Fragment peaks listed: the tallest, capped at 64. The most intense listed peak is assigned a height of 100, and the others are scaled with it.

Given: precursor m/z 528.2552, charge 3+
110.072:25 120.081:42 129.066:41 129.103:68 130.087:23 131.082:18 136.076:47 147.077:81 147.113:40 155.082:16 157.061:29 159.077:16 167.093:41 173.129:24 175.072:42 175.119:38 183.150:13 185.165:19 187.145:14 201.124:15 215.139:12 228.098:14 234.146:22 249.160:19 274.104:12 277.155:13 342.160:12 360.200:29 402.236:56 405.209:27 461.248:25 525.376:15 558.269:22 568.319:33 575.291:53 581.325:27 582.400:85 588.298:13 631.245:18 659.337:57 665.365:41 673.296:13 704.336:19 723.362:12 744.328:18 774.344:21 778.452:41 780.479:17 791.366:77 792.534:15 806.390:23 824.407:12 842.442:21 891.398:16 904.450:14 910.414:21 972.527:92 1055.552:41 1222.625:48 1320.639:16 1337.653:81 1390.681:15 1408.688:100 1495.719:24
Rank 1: SSADSYH[Carbamidomethyl]LFINGSK
Confidence: 90%
PTMs: carbamidomethylation on H7 | Monoisotopic mass: 1581.7423 Da | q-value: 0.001 | Protein match: Biotin carboxylase (SMACR_09567, A0A8S8ZG96) | Position in protein: 629-642 | Residues the ladder does not order: S5-Y6, F9-I10, N11-G12
Interpreted peaks: 147.113 -> y1, 234.146 -> y2, 405.209 -> y4, 665.365 -> y6, 778.452 -> y7, 972.527 -> y8, 1222.625 -> y10, 1337.653 -> y11, 1408.688 -> y12, 1495.719 -> y13, 175.072 -> b2, 129.103 -> y1-H2O, 130.087 -> y1-NH3, 1390.681 -> y12-H2O, 157.061 -> b2-H2O, 228.098 -> b3-H2O, 147.077 -> a2, 131.082 -> SA-CO internal, 159.077 -> SA internal, 274.104 -> SAD internal, 558.269 -> SYH[Carbamidomethyl]L internal, 110.072 -> immonium H, 120.081 -> immonium F, 136.076 -> immonium Y

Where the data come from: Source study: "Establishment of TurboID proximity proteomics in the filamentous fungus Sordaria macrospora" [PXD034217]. Biological source: Sordaria macrospora. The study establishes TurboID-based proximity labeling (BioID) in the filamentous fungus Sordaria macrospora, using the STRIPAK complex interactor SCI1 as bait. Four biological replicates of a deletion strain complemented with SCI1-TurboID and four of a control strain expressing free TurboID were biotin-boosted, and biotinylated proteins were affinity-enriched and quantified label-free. Recorded for this sample: material: mycelium; medium: Sordaria Westergaard's medium with 50 nM biotin and 40 mg/L arginine; time: 4 days growth; treatment: biotin boost 10 µM, 30 min; extract: biotin affinity purification (Strep-Tactin). Proteolysis was carried out with trypsin. MS used: Q Exactive HF. Fragment m/z values are singly charged equivalents where a charge could be assigned, and as recorded otherwise.